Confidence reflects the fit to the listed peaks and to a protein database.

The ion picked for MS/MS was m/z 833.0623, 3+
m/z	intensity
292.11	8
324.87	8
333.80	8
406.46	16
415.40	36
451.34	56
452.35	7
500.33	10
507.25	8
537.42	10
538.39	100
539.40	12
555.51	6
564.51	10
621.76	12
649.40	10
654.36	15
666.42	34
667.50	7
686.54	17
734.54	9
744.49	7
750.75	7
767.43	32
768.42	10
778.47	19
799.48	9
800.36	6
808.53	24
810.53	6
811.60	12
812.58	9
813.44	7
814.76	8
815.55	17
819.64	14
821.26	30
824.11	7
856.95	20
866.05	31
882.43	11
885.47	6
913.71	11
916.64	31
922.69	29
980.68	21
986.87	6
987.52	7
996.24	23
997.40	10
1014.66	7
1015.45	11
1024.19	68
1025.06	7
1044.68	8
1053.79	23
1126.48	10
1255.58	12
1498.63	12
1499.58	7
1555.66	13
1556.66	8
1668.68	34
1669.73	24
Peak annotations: 451.34 = y(1)+, 538.39 = y(2)+, 666.42 = y(3)+, 333.80 = y(3)++, 415.40 = y(4)++, 500.33 = y(6)++, 564.51 = y(7)++, 686.54 = y(9)++, 750.75 = y(10)++, 808.53 = y(11)++, 866.05 = y(12)++, 922.69 = y(13)++, 996.24 = y(14)++, 1053.79 = y(15)++, 507.25 = b(4)+, 654.36 = b(5)+, 767.43 = b(6)+, 882.43 = b(7)+, 1126.48 = b(9)+, 1255.58 = b(10)+, 1498.63 = b(12)+, 1555.66 = b(13)+, 778.47 = b(13)++, 1668.68 = b(14)+, 916.64 = b(15)++, 980.68 = b(16)++, 1024.19 = b(17)++, 649.40 = y(3)-NH3+, 799.48 = y(11)-H2O++, 856.95 = y(12)-H2O++, 913.71 = y(13)-H2O++, 1044.68 = y(15)-H2O++, 452.35 = y(1)+ isotope, 539.40 = y(2)+ isotope, 667.50 = y(3)+ isotope, 768.42 = b(6)+ isotope, 1499.58 = b(12)+ isotope, 1556.66 = b(13)+ isotope, 1669.73 = b(14)+ isotope
ID: DYLDFLDDEEDQGIYQSK[TMTpro]
Conf.: high
Formula: C104[13C]7H162N22[15N]2O41 | Calculated mass: 2496.1505 Da | Precursor error: +5.8 ppm | Bond coverage: 15 of 17 | Protein: DNA replication licensing factor MCM3 (MCM3, P25205) | Residues the ladder does not order: D1-L3

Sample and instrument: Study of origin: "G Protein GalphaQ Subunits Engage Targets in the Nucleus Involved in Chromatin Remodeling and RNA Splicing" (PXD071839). The sample was taken from Homo sapiens. Recorded for this sample: strain: HEK293A; material: cells; extract: streptavidin pulldown of biotinylated proteins; multiplexed conditions: Galphaq(Q209L)-TurboID, Galphaq(wild type)-TurboID, TurboID-CaaX control. Proteins were subjected to digestion with trypsin. The instrument was Orbitrap Fusion, and the fragmentation method was CID. Low-resolution MS/MS; allow 0.5 m/z on fragment masses.